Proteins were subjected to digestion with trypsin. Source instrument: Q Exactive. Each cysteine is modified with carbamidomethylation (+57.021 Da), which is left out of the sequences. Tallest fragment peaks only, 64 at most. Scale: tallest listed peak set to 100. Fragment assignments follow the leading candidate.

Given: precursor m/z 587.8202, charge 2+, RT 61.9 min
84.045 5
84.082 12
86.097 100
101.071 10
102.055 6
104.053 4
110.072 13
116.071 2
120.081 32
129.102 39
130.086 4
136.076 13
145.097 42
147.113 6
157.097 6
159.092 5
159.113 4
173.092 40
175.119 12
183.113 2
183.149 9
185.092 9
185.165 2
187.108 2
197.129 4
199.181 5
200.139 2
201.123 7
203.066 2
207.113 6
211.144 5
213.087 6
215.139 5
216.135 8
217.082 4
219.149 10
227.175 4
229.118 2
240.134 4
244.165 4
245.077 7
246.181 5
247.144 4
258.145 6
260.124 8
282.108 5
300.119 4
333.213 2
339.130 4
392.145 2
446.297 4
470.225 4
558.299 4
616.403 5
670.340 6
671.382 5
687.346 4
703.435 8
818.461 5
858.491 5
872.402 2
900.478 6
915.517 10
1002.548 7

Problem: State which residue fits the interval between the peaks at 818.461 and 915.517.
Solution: Peak-to-peak difference 97.056; matches proline (P), residue mass 97.053.

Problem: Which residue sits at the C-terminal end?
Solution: Valine, i.e. V.

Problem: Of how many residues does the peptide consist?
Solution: It contains 12 residues.

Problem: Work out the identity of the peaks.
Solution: 84.082: K-NH3 immonium, 86.097: L/I immonium, 145.097: a2, 157.097: int SP-CO, 173.092: b2, 183.113: int LS-H2O, 185.092: int SP, 199.181: int LL-CO, 201.123: int LS, 203.066: int DS, 213.087: int PD, 216.135: int SK, 227.175: int LL, 240.134: int SGL-H2O, 246.181: y2, 258.145: int SGL, 260.124: b3, 282.108: int SPD-H2O, 300.119: int SPD, 333.213: y3, 446.297: y4, 470.225: int PDSGL, 616.403: y6, 703.435: y7, 818.461: y8, 915.517: y9, 1002.548: y10

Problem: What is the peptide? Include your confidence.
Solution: TASPDSGLLSKV (confident)

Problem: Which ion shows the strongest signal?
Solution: Ion L/I immonium is the peak at m/z 86.097: the immonium ion of leucine or isoleucine.

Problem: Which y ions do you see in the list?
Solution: y2, y3, y4, y6, y7, y8, y9 and y10.

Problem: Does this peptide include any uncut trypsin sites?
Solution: 1 (after K11).

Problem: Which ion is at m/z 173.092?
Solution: Ion b2 is the peak at m/z 173.092: the first 2 residues (TA), charge 1+.